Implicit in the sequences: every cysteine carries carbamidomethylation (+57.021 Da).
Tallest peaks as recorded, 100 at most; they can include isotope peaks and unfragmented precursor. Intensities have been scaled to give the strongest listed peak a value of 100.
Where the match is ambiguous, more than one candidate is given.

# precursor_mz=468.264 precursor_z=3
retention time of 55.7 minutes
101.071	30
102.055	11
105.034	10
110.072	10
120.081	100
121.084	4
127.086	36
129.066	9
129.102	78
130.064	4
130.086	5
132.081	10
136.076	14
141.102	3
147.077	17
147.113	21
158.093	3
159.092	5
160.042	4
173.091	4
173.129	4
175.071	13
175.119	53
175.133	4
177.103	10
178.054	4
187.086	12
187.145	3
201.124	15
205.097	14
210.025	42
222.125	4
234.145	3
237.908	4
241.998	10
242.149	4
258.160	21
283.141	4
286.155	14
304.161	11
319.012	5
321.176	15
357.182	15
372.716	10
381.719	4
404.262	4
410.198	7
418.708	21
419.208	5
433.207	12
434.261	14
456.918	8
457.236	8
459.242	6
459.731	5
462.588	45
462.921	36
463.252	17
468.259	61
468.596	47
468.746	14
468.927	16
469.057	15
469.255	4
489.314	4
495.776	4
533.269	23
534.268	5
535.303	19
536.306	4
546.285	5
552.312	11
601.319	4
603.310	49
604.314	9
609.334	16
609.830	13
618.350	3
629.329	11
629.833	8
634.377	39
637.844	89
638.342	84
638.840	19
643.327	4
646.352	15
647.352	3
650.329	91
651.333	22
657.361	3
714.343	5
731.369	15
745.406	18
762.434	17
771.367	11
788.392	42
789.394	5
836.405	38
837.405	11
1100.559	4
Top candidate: KGNLSREESVKR
ID confidence: 99%
Also possible: none found
Formula: C57H103N21O20
Theoretical neutral mass: 1401.7688 Da
Explained intensity: 24%
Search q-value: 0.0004
Observed mass: 1401.770 Da
Stretches of unproven order: L4-E8, S9-K11
What each peak is:
y11++: 637.84
y11++ 13C: 638.34
y1: 175.12
p-NH3+++: 462.59
p-NH3+++ 13C: 462.92
y11++ 13C2: 638.84
p-NH3+++ 13C2: 463.25
y10++: 609.33
y9++: 552.31
y11-NH3++: 629.33
imm(E): 102.06
y11-NH3++ 13C: 629.83
y4: 489.31
b3-NH3: 283.14
y1-NH3: 158.09

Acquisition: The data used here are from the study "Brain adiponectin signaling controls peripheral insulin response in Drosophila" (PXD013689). The origin of the sample is Drosophila melanogaster. Protease for the digest: trypsin. Analysis was carried out on Q Exactive.